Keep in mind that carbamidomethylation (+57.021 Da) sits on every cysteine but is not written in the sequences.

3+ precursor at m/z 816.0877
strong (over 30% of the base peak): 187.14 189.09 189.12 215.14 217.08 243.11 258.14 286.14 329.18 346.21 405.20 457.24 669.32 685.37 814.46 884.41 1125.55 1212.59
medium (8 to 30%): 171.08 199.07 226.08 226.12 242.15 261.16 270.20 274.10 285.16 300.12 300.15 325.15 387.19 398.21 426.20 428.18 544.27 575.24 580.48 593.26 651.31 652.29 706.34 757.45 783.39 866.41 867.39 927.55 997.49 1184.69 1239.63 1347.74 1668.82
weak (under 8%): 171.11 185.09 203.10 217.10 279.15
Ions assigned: 189.12: y2 +GL, 405.20: y4 +SE, 215.14: b2 +TL, 329.18: b3 +N, 457.24: b4 +Q, 669.32: b6 +PD, 884.41: b8 +SQ, 997.49: b9 +L, 1125.55: b10 +Q, 1668.82: b16, 171.11: y2-H2O, 300.15: y3-H2O, 387.19: y4-H2O, 651.31: b6-H2O, 652.29: b6-NH3, 187.14: a2, 189.09: internal SE-CO, 199.07: internal SE-H2O, 217.08: internal SE, 226.12: internal QP, 242.15: internal QL, 243.11: internal NQ, 261.16: internal LF, 274.10: internal SEG, 285.16: internal NGL, 300.12: internal PDS, 428.18: internal QPDS
Possible identities:
- TLNQPDSQLQLTTGNGLFLSEGL (0.90)
Modified residues: none
Error: +1.0 ppm
Neutral mass: 2445.241 Da
Stretches of unproven order: T1-L2, P5-D6, S7-Q8, L11-G16, L17-L19, S20-E21, G22-L23

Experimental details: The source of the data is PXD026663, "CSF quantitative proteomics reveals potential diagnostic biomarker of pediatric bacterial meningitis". Source species: Homo sapiens. The sample: material: cerebrospinal fluid. Proteins were digested with trypsin. Note that the instrument was Q Exactive. Multiply charged fragments may be listed at their singly charged m/z, since the data were charge-deconvoluted.